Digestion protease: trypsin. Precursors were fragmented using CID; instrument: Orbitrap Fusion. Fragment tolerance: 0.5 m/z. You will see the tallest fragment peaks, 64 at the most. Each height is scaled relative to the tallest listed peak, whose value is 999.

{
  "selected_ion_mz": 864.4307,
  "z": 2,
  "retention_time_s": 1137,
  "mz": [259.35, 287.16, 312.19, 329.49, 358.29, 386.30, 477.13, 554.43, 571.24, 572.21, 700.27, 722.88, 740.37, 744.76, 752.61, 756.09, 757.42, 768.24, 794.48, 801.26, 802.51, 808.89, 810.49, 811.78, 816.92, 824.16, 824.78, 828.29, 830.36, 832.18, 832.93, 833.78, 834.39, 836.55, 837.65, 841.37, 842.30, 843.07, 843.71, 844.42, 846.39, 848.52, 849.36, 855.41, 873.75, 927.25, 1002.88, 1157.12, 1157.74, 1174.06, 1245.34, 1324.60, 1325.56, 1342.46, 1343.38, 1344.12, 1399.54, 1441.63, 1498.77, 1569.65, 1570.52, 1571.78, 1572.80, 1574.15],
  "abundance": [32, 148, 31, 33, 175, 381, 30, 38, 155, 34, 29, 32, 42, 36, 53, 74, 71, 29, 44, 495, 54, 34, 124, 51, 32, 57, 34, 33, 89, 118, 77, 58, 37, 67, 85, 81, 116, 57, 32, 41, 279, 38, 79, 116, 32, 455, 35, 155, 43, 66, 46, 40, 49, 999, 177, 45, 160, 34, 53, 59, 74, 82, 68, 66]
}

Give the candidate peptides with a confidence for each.
[+229.1629]-GVPAGNSDTEGGQPGR
P(correct): 0.99
Runners-up: none close

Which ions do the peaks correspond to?
1342.46 -> y14 | 801.26 -> y8 | 927.25 -> b8 | 386.30 -> b2 | 1343.38 -> y14 iso1 | 358.29 -> a2 | 1399.54 -> b13 | 571.24 -> y6 | 287.16 -> b1 | 855.41 -> parent-H2O^2 | 1325.56 -> y14-NH3 | 1245.34 -> y13 | 794.48 -> b7-H2O | 1324.60 -> y14-H2O | 554.43 -> b4 | 572.21 -> y6 iso1 | 1441.63 -> y15 | 312.19 -> y3-NH3 | 700.27 -> y7

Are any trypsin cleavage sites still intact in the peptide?
None were missed.